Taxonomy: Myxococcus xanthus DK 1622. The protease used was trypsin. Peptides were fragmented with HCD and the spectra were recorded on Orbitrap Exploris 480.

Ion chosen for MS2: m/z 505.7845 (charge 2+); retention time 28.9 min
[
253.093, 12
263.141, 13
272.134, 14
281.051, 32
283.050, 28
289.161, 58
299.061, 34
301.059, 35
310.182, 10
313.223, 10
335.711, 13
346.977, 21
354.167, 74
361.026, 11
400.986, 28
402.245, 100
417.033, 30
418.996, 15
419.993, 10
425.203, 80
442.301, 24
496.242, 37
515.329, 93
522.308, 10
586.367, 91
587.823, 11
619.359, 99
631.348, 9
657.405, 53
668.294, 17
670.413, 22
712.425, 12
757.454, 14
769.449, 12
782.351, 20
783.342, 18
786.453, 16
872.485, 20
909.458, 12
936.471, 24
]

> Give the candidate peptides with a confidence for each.
(pyro)-QIEAALINR (99%)

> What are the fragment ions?
402.245 [y3], 515.329 [y4], 586.367 [y5], 425.203 [b4], 354.167 [b3], 289.161 [y2], 657.405 [y6], 496.242 [b5], 786.453 [y7], 272.134 [y2-NH3]

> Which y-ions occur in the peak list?
y2, y3, y4, y5, y6 and y7.

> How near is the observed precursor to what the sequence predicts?
m/z (calc) = 505.7851; error = -1.2 ppm.

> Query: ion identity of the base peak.
The annotation at m/z 402.245 is y3, which stands for the last 3 residues (INR), charge 1+.

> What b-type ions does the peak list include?
b3, b4 and b5.